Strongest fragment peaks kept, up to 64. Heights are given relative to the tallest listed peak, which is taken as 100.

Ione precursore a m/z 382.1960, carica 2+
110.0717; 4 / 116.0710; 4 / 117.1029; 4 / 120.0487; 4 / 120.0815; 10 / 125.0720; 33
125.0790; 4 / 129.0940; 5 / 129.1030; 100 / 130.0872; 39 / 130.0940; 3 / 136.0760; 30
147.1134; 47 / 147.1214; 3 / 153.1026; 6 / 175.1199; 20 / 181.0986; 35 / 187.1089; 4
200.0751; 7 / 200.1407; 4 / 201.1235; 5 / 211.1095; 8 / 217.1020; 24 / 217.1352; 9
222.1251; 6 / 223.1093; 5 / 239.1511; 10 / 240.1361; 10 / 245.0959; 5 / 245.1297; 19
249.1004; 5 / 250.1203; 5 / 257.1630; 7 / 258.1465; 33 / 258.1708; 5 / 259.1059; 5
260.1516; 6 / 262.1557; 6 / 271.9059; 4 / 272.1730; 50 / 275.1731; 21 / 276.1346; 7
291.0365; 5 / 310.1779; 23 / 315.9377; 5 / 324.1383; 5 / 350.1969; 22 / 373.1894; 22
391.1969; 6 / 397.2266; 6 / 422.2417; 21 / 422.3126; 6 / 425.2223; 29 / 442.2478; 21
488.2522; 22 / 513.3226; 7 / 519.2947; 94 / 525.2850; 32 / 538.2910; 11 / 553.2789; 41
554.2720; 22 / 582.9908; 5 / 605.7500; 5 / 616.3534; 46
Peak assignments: 147.1134: y1 +K, 275.1731: y2 +Q, 422.2417: y3 +F, 519.2947: y4 +P, 260.1516: y4 2+, 616.3534: y5 +P, 245.0959: b2 +M[Oxidation]P, 129.1030: y1-H2O, 130.0872: y1-NH3, 257.1630: y2-H2O, 258.1465: y2-NH3, 181.0986: b2-CH4SO, 324.1383: b3-H2O, 425.2223: b4-CH4SO, 553.2789: b5-CH4SO, 120.0487: a1, 217.1020: a2, 350.1969: p-CH4SO 2+, 373.1894: p-H2O 2+, 120.0815: immonium F
Best hit: M[Oxidation]PPFQK, 99%
Mods: oxidation on M1
Calculated monoisotopic mass: 762.3734 Da
Cleavages seen: 5 of 5
Observed mass: 762.377 Da

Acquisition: The sample material stems from Homo sapiens. Protease: trypsin. Fragmentation method: HCD.